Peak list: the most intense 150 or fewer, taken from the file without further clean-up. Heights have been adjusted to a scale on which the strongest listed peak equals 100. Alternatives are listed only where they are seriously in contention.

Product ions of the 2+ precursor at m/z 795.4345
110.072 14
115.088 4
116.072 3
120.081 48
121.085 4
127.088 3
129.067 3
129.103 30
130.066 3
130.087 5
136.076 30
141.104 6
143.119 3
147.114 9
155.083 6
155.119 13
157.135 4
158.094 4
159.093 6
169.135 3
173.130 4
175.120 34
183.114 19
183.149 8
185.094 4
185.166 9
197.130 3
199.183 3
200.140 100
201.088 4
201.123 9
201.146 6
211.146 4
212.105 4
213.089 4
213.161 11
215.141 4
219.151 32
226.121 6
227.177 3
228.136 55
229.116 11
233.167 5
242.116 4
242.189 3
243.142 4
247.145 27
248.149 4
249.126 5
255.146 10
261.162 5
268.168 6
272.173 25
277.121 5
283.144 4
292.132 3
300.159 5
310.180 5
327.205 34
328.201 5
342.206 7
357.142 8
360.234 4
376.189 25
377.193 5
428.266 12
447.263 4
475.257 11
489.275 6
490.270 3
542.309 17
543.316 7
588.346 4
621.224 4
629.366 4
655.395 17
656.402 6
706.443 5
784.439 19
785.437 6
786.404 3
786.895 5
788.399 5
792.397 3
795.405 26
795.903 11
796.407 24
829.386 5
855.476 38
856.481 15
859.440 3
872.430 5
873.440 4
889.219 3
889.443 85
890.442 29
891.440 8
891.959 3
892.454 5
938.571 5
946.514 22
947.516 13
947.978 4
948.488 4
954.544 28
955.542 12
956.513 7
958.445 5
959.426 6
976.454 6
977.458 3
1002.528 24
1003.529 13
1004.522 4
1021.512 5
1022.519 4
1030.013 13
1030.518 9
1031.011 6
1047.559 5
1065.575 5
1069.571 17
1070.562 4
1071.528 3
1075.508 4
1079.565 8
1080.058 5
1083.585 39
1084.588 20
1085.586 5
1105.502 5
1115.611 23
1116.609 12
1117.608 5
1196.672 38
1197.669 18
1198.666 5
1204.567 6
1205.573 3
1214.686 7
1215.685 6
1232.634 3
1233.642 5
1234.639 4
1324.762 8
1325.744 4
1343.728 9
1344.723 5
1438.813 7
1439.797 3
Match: FVEVLLPNSTLSDR
Confidence: very likely
Elemental formula: C71H116N18O23
Theoretical neutral mass: 1588.8461 Da
Bonds covered: 8 of 13
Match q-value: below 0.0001
Species: Homo sapiens
Precursor neutral mass: 1588.854 Da
Residues the ladder does not order: F1-V2, N8-T10, L11-D13
Ions assigned: 120.08 -> Imm-F; 121.09 -> Imm-F isotope; 158.09 -> y1-NH3; 175.12 -> y1; 219.15 -> a2; 247.15 -> b2; 248.15 -> b2 isotope; 342.21 -> internal EVL; 376.19 -> b3; 377.19 -> b3 isotope; 447.26 -> a4; 475.26 -> b4; 490.27 -> y4; 588.35 -> b5; 792.40 -> y7; 889.44 -> y8; 890.44 -> y8 isotope; 891.44 -> y8 2nd isotope; 1002.53 -> y9; 1003.53 -> y9 isotope; 1083.59 -> b10-NH3; 1084.59 -> b10-NH3 isotope; 1085.59 -> b10-NH3 2nd isotope; 1115.61 -> y10; 1116.61 -> y10 isotope; 1117.61 -> y10 2nd isotope; 1196.67 -> b11-NH3; 1197.67 -> b11-NH3 isotope; 1198.67 -> b11-NH3 2nd isotope; 1214.69 -> y11; 1215.69 -> y11 isotope; 1343.73 -> y12; 1344.72 -> y12 isotope

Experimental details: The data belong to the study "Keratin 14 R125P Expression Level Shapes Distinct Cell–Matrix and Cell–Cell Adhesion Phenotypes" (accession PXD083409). This one is from Homo sapiens. The sample: material: integrin adhesion complexes from keratinocytes; time: 72 h culture; extract: DTBP-crosslinked integrin adhesion complex isolation, in-gel trypsin digestion. The digestion used trypsin. The instrument was Q Exactive HF.